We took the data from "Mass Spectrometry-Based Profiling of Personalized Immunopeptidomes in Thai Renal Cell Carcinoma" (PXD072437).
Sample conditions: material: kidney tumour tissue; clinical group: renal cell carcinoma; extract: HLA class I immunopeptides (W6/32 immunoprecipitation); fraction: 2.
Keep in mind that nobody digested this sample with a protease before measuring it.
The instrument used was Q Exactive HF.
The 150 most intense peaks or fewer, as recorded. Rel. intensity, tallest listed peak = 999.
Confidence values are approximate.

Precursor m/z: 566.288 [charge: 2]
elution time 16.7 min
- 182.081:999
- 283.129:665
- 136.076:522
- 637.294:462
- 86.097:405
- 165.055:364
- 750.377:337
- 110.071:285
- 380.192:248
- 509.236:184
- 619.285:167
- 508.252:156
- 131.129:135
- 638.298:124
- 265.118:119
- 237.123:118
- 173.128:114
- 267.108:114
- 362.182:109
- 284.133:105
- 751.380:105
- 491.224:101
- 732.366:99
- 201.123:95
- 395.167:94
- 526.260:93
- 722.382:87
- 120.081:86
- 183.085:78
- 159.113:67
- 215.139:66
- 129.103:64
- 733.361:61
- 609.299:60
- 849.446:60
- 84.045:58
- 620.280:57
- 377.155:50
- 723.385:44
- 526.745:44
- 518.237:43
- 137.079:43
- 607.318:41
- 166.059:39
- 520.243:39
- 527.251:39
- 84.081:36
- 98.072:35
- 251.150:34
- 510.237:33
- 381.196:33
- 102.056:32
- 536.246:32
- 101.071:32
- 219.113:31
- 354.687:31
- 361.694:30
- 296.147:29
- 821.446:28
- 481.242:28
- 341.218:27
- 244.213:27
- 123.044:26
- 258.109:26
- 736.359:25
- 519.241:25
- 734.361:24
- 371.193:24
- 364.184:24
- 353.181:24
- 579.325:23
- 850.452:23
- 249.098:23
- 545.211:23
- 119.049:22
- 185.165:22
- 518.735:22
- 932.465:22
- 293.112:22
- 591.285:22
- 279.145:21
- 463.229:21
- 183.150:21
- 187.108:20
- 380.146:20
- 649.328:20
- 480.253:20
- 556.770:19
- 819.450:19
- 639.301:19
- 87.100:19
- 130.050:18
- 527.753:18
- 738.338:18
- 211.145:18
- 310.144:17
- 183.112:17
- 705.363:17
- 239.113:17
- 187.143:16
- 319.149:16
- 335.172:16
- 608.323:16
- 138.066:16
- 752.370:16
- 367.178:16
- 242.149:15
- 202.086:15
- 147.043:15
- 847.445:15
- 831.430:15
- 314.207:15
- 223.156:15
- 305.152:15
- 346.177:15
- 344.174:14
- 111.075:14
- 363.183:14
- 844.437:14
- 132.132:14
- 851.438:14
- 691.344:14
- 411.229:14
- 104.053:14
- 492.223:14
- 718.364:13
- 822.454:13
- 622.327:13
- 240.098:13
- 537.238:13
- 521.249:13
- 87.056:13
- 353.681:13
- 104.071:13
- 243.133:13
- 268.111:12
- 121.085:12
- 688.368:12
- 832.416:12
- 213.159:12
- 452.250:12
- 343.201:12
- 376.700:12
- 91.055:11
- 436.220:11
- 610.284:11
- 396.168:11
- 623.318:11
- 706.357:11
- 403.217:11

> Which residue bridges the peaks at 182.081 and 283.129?
Gap of 101.048 observed, consistent with residue mass 101.048 for threonine (T).

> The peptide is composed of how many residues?
Its length is 9 residues.

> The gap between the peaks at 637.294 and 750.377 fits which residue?
The separation is 113.083, consistent with leucine or isoleucine (L/I) at residue mass 113.084.

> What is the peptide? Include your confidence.
EIHEQLVTY (confident)

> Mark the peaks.
84.05	immonium E-H2O
86.10	immonium L/I
87.10	immonium L/I 13C
101.07	immonium Q
102.06	a1
110.07	immonium H
111.08	immonium H 13C
136.08	immonium Y
137.08	immonium Y 13C
173.13	internal VT-CO
182.08	y1
183.09	y1 13C
183.11	internal VT-H2O
185.17	internal LV-CO
201.12	internal VT
213.16	internal LV
215.14	a2
223.16	internal IH-CO
239.11	internal HE-CO
240.10	internal EQ-H2O
242.15	internal QL
243.13	b2
249.10	internal HE-H2O
251.15	internal IH
258.11	internal EQ
265.12	y2-H2O
267.11	internal HE
268.11	internal HE 13C
283.13	y2
284.13	y2 13C
310.14	b5-H2O²⁺
314.21	internal LVT
319.15	b5²⁺
341.22	internal QLV
353.18	internal EQL-H2O
362.18	b3-H2O
363.18	b3-H2O 13C
364.18	y3-H2O
367.18	b6-NH3²⁺
371.19	internal EQL
377.16	internal HEQ-H2O
380.19	b3
381.20	b3 13C
395.17	internal HEQ
396.17	internal HEQ 13C
436.22	y7-H2O²⁺
481.24	a4
491.22	b4-H2O
492.22	b4-H2O 13C
508.25	internal IHEQ
509.24	b4
510.24	b4 13C
609.30	a5
619.29	b5-H2O
637.29	b5
638.30	b5 13C
639.30	b5 13C2
722.38	a6
723.39	a6 13C
732.37	b6-H2O
750.38	b6
751.38	b6 13C
821.45	a7
822.45	a7 13C
831.43	b7-H2O
832.42	b7-NH3
849.45	b7
850.45	b7 13C

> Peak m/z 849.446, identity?
m/z 849.446 represents b7, namely the first 7 residues (EIHEQLV), charge 1+.

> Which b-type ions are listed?
b2, b3, b4, b5, b6 and b7.

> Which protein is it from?
Cadherin-5 (CDH5, P33151), residues 637 to 645.